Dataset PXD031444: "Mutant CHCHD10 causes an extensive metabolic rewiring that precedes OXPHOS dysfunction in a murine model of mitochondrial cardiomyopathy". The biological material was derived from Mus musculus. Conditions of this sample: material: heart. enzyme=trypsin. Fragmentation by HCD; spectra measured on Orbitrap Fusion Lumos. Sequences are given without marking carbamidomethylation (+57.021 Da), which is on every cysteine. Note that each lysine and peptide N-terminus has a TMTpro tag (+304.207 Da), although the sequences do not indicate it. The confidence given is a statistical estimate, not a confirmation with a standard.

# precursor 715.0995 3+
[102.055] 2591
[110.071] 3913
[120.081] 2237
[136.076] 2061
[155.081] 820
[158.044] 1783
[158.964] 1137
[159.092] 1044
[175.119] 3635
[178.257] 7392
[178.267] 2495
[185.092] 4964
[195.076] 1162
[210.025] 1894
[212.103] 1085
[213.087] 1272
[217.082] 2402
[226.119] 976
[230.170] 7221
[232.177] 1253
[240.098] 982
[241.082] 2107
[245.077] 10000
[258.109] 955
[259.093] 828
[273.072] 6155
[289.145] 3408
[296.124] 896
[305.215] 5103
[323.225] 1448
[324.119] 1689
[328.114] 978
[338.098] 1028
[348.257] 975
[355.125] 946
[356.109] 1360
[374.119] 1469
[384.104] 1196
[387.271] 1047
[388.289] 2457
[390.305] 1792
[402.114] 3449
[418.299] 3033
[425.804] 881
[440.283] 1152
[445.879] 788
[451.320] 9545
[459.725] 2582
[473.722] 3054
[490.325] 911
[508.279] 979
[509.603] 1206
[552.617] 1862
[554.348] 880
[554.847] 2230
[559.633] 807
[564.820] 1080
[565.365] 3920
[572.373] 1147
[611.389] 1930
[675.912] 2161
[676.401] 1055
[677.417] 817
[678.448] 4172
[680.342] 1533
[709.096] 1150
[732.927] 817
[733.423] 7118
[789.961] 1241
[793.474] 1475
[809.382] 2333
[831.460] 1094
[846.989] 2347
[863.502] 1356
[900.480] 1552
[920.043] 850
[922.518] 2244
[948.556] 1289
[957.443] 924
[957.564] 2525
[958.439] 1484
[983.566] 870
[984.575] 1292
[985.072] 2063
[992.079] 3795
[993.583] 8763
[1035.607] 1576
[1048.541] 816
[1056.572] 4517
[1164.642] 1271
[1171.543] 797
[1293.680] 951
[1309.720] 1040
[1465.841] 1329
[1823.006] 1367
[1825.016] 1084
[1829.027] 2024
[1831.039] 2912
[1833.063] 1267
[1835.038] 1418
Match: IKEELEDLNK [99%]
Modified residues: only the fixed ones
Elemental formula: C77[13C]21H166N16[15N]6O29
Share of listed intensity explained: 28%
Bonds covered: 9 of 9
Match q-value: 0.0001
Neutral mass: 2142.277 Da
Explained peaks: 451.320: y1; 565.365: y2; 678.448: y3; 793.474: y4; 922.518: y5; 1035.607: y6; 1164.642: y7; 1293.680: y8; 863.502: y9(2+); 418.299: b1; 425.804: b2(2+); 490.325: b3(2+); 554.847: b4(2+); 611.389: b5(2+); 675.912: b6(2+); 1465.841: b7; 733.423: b7(2+); 789.961: b8(2+); 846.989: b9(2+); 390.305: a1; 709.096: p-H2O(3+); 102.055: immonium E; 305.215: tag ion